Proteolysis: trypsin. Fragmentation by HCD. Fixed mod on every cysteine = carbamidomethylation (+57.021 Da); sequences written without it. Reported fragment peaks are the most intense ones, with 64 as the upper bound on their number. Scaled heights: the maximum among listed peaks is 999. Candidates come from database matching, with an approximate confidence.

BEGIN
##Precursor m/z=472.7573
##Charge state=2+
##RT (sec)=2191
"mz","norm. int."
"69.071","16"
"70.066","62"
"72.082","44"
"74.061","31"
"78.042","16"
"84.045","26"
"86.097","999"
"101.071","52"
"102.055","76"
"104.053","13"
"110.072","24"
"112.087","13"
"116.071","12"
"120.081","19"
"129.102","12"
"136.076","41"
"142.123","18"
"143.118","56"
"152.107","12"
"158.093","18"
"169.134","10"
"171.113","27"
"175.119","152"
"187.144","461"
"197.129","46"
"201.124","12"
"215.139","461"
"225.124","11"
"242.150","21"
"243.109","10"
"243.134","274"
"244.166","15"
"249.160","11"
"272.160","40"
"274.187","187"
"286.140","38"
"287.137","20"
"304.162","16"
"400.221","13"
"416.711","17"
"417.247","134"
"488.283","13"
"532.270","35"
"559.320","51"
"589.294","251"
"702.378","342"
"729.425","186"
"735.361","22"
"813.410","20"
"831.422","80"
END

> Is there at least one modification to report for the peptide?
No, nothing to report.

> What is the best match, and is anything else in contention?
LEIGDIER - secure, 99%

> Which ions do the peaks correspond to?
175.119 y1; 304.162 y2; 417.247 y3; 532.270 y4; 589.294 y5; 702.378 y6; 831.422 y7; 243.134 b2; 158.093 y1-17; 287.137 y2-17; 400.221 y3-17; 813.410 y7-18; 225.124 b2-18; 215.139 a2; 143.118 internal-IG-28; 171.113 internal-IG; 286.140 internal-IGD; 84.045 imm(E-18); 86.097 imm(L/I); 102.055 imm(E); 112.087 imm(R-17)

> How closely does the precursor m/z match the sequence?
Error in ppm: +2.7 (calculated m/z 472.7560).

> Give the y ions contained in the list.
y1, y2, y3, y4, y5, y6 and y7.

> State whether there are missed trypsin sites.
Missed cleavages: none.

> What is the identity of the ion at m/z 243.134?
It is b2 at m/z 243.134: the first 2 residues (LE), charge 1+.